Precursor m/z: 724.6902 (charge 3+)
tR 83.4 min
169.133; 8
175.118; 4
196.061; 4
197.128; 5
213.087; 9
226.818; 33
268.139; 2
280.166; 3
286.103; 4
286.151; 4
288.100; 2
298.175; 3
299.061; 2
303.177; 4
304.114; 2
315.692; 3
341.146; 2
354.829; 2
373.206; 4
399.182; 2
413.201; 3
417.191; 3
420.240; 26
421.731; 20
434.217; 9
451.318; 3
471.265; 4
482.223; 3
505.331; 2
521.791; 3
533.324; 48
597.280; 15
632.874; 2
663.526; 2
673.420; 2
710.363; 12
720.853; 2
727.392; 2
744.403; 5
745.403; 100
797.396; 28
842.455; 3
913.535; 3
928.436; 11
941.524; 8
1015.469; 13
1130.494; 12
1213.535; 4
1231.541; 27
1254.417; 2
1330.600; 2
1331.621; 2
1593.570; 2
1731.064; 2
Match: (+304.21)-DIPDPVTDSMSLYMGAR
Reliability: 99%
Modifications: a TMTpro tag on the N-terminus
Matched intensity: 77%
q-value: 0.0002
From protein: SH3b domain-containing protein (Bd0886, Q6MPG8)
Position in protein: 214-230
Species: Bdellovibrio bacteriovorus
Order not shown by the fragments: P3-D4, G15-A16
Fragment matches: 175.118: y1; 303.177: y3; 434.217: y4; 597.280: y5; 710.363: y6; 797.396: y7; 928.436: y8; 1015.469: y9; 1130.494: y10; 1231.541: y11; 1330.600: y12; 420.240: b1; 533.324: b2; 745.403: b4; 842.455: b5; 941.524: b6; 286.151: y3-17; 417.191: y4-17; 1213.535: y11-18; 727.392: b4-18; 505.331: a2; 913.535: a6; 169.133: internal PV-28; 197.128: internal PV; 213.087: internal PD; 280.166: internal PVT-18; 286.103: internal TDS-18; 298.175: internal PVT; 304.114: internal TDS; 413.201: internal DPVT

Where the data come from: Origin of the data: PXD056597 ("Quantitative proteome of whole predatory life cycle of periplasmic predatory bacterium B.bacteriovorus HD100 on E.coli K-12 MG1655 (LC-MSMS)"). Organism: Bdellovibrio bacteriovorus HD100. The sample: strain: HD100 and K-12 MG1655; material: cell pellet; genotype: wild type; medium: Ca/HEPES buffer. Proteolytic enzyme: trypsin. The mass spectrometer was Orbitrap Fusion Lumos.